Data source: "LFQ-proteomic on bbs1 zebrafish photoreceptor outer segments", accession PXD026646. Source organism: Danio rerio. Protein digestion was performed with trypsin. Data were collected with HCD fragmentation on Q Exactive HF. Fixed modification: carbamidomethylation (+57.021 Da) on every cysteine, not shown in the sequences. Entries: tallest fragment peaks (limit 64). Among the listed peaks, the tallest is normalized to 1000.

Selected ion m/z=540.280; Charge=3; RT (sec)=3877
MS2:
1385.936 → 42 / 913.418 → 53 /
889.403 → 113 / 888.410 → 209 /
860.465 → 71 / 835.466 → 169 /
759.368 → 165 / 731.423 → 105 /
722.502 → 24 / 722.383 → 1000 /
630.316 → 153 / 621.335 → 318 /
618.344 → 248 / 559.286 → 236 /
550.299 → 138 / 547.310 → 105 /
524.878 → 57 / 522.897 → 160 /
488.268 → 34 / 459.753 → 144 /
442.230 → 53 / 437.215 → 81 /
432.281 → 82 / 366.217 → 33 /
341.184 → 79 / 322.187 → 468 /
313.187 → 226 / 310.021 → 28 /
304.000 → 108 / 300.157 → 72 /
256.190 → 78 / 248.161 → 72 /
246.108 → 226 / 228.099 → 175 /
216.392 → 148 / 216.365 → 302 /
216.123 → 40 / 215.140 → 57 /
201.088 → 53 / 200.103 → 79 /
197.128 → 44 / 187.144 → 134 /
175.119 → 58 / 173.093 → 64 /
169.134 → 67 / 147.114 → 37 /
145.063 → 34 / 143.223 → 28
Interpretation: RSLSDAEELADLATK [0.99]
Chemical formula: C67H115N19O27
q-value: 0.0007
Residues whose order the peaks leave open: R1-D5, L12-A13
Fragment annotation: y1 at 147.11 | y2 at 248.16 | internal LAD at 300.16 | y7^2 at 366.22 | y4 at 432.28 | y5 at 547.31 | b5 at 559.29 | y6 at 618.34 | b6 at 630.32 | y7 at 731.42 | b7 at 759.37 | y8 at 860.47 | b8 at 888.41
Probably mixed in: SGTITALDFR, 2+, precursor 540.79. Ions: y1 at 175.12 | b3 at 246.11 | y2 at 322.19 | y3 at 437.22 | y4 at 550.30 | y5 at 621.34 | y6 at 722.38 | y7 at 835.47